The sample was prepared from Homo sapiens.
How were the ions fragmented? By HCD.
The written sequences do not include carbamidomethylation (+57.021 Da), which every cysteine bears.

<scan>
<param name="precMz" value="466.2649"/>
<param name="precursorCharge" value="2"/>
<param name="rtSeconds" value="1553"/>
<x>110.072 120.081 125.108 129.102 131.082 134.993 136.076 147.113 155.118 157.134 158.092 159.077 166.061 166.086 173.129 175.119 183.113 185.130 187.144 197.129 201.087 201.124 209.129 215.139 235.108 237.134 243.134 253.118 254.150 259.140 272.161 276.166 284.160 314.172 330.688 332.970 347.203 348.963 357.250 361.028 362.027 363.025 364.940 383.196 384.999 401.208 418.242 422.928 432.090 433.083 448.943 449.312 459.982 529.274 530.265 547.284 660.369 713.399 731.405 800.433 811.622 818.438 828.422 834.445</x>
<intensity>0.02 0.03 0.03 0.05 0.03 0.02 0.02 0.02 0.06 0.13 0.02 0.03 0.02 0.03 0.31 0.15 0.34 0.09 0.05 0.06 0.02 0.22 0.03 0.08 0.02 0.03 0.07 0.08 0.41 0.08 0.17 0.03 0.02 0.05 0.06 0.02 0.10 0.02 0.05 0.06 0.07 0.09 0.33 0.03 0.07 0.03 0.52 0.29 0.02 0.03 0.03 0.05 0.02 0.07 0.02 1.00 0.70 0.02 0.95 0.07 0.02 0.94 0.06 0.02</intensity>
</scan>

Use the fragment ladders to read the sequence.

Converting the precursor at m/z 466.2649 (2+) to neutral mass gives 930.515 Da.

y ladder, starting at 19.018 for water plus a proton, read from the C-terminus:
y1 175.119: +156.101 = R
y2 276.166: +101.047 = T
y3 347.203: +71.037 = A
y4 418.242: +71.039 = A
y5 547.284: +129.042 = E
y6 660.369: +113.085 = L/I
y7 731.405: +71.036 = A
y8 818.438: +87.033 = S
Step from the final y ion to the whole peptide (MH+): 113.08 = L/I

Reading the b ions from the N-terminus, with a proton (1.007) as the start:
b2 201.124: +200.117 = a gap that fits L/I + S, or T + V (order open)
b3 272.161: +71.037 = A

LSALEAATR, calculated mass 930.513 Da, is the peptide that was matched. The steps do not tell L from I, so the letters chosen there are not shown by the ladders.

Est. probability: 99%
Assignments: int(SA-CO) 131.082; int(AL-CO) 157.134; y1-NH3 158.092; int(SA) 159.077; a2 173.129; y1 175.119; b2-H2O 183.113; int(AL) 185.130; int(EA) 201.087; b2 201.124; int(LE-CO) 215.139; int(LE) 243.134; b3-H2O 254.150; y2-NH3 259.140; b3 272.161; y2 276.166; int(ALE) 314.172; y6 2+ 330.688; y3 347.203; y4 418.242; y5-H2O 529.274; y5 547.284; y6 660.369; y7-H2O 713.399; y7 731.405; y8-H2O 800.433; y8 818.438